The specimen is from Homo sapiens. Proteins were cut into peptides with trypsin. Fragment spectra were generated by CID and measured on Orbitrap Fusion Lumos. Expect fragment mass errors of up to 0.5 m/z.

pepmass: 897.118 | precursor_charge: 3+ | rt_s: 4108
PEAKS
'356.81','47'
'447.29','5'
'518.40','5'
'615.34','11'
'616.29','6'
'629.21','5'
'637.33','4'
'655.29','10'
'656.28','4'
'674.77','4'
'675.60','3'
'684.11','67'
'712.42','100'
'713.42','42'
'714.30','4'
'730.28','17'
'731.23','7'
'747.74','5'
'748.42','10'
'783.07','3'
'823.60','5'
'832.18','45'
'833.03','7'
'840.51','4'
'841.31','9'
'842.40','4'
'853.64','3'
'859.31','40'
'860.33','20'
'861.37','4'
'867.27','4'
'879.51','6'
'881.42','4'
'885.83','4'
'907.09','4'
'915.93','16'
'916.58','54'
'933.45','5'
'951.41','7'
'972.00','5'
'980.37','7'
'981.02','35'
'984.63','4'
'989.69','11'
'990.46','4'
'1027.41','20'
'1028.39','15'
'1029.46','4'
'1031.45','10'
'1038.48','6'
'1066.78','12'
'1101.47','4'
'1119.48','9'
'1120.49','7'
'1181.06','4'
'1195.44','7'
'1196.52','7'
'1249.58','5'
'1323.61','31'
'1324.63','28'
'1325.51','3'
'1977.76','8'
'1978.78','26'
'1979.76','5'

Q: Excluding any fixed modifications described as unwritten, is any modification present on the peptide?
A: Yes. Modification list: a TMT 6/10/11-plex tag on K26.

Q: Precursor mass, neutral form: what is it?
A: Take the m/z, subtract 1.00728, multiply what remains by 3, and you get 2688.332 Da.

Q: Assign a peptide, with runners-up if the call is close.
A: {"AEEPMATEPAPAGAPGDLGSQPPAAK[+229.1629]": "confident, 99%"}

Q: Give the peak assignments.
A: 447.29 -> y2 | 518.40 -> y3 | 615.34 -> y4 | 712.42 -> y5 | 356.81 -> y5^2 | 840.51 -> y6 | 984.63 -> y8 | 684.11 -> y12^2 | 747.74 -> y14^2 | 832.18 -> y16^2 | 915.93 -> y18^2 | 1031.45 -> y20^2 | 1066.78 -> y21^2 | 1181.06 -> y23^2 | 629.21 -> b6 | 730.28 -> b7 | 859.31 -> b8 | 1027.41 -> b10 | 1195.44 -> b12 | 1323.61 -> b14 | 853.64 -> b18^2 | 1977.76 -> b21 | 989.69 -> b21^2 | 907.09 -> y18-H2O^2 | 841.31 -> b8-H2O | 616.29 -> y4+i | 713.42 -> y5+i | 731.23 -> b7+i | 842.40 -> b8-H2O+i | 860.33 -> b8+i | 1028.39 -> b10+i | 1324.63 -> b14+i

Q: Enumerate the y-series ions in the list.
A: y2, y3, y4, y5, y6, y8, y12, y14, y16, y18, y20, y21 and y23.

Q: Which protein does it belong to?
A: Clustered mitochondria protein homolog (CLUH, O75153), residues 1276 to 1301.

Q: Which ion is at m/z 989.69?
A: The ion observed at m/z 989.69 is b21^2. It represents the first 21 residues (AEEPMATEPAPAGAPGDLGSQ), charge 2+.

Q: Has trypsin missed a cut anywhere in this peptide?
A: Count: 0.